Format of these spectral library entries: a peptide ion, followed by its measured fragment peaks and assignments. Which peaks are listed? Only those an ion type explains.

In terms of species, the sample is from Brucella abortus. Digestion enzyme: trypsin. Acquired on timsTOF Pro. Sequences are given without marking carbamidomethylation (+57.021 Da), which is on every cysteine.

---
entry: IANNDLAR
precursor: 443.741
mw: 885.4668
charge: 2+
m_z: [246.157,342.217,344.120,359.239,414.199,415.158,435.229,474.267,511.214,528.240,588.311,685.326,702.352,756.362,773.390]
h: [6,2,7,19,2,6,2,10,4,3,32,13,100,18,79]
assignment: ["y_2","y_3-NH3","int. NND","y_3","int. NDLA","int. ANND","prec-NH3(2+)","y_4","b_5-NH3","b_5","y_5","y_6-NH3","y_6","y_7-NH3","y_7"]
Probability correct: 0.99

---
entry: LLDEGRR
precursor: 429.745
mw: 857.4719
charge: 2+
m_z: [259.148,316.660,342.205,343.176,371.215,373.204,388.242,420.743,500.257,517.284,615.288,632.319,656.376,667.351,684.357,728.363,745.396,858.482]
h: [5,13,5,3,9,8,4,7,22,15,54,4,3,4,7,13,6,100]
assignment: ["y_4(2+)","y_5(2+)","b_3","int. EGR","y_3-NH3","y_6(2+)","y_3","prec-H2O(2+)","y_4-NH3","y_4","y_5-NH3","y_5","a_6","b_6-NH3","b_6","y_6-NH3","y_6","prec"]
Probability correct: 0.98

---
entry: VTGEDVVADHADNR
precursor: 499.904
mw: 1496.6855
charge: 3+
m_z: [272.136,288.118,302.097,324.133,399.683,403.145,404.189,458.191,474.223,475.220,502.218,595.257,611.778,612.284,620.777,649.292,727.325,798.351,897.412,1111.518,1398.630]
h: [11,33,52,18,11,17,50,9,18,10,37,7,10,57,15,41,21,100,81,42,48]
assignment: ["y_2-NH3","int. TGE","int. GED","int. ADH","y_7(2+)","int. TGED","y_3","y_4-NH3","a_5","y_4","b_5","y_5-NH3","y_11-H2O(2+)","y_5","y_11(2+)","y_12(2+)","y_6","y_7","y_8","y_10","y_13"]
Probability correct: 0.99

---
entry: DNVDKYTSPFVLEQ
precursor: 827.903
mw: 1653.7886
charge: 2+
m_z: [243.134,258.109,276.114,344.200,389.203,488.272,501.729,572.268,575.766,584.270,624.796,714.386,732.389,735.329,819.423,836.382,895.412,923.404,1020.470,1167.536,1266.605,1326.668,1379.678]
h: [7,9,11,6,41,6,7,12,8,18,6,6,26,20,13,24,7,30,30,63,100,6,12]
assignment: ["int. LE","y_2-H2O","y_2","int. PFV","y_3","y_4","b_9-H2O(2+)","b_5","b_10-NH3(2+)","b_10(2+)","b_11-H2O(2+)","y_6-H2O","y_6","b_6","y_7","b_7","a_8","b_8","b_9","b_10","b_11","y_11","b_12"]
Probability correct: 0.99